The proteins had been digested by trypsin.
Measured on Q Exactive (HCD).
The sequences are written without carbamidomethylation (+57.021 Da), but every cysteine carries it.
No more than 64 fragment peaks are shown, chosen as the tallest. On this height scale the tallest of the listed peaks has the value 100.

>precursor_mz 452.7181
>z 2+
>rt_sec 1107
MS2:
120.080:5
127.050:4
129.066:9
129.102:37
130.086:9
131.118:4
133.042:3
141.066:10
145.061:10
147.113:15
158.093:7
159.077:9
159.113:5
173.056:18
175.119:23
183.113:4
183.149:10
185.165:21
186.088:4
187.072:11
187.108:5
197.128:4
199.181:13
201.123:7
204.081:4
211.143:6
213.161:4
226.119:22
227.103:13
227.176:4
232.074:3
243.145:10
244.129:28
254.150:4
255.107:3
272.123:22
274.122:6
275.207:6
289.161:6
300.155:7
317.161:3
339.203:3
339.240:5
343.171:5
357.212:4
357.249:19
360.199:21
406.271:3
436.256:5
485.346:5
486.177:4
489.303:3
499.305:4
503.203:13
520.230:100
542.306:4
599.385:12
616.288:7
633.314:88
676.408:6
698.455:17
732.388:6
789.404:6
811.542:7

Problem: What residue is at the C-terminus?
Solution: That is arginine (R).

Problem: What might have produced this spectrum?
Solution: N[+0.9840]GVICANR (confidence 99%)

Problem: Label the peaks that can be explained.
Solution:
mz,ion
133.042,imm(C(cam))
145.061,a2+
158.093,y1-NH3+
173.056,b2+
175.119,y1+
185.165,int VI-CO
186.088,int AN
204.081,int CA-CO
213.161,int VI
232.074,int CA
244.129,a3+
272.123,b3+
274.122,int IC
289.161,y2+
317.161,y5++
343.171,y3-NH3+
360.199,y3+
503.203,y4-NH3+
520.230,y4+
633.314,y5+
732.388,y6+
789.404,y7+

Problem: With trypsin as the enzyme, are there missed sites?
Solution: Zero missed sites.

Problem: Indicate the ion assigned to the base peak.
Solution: You are looking at y4+ at m/z 520.230, which corresponds to the last 4 residues (CANR), charge 1+.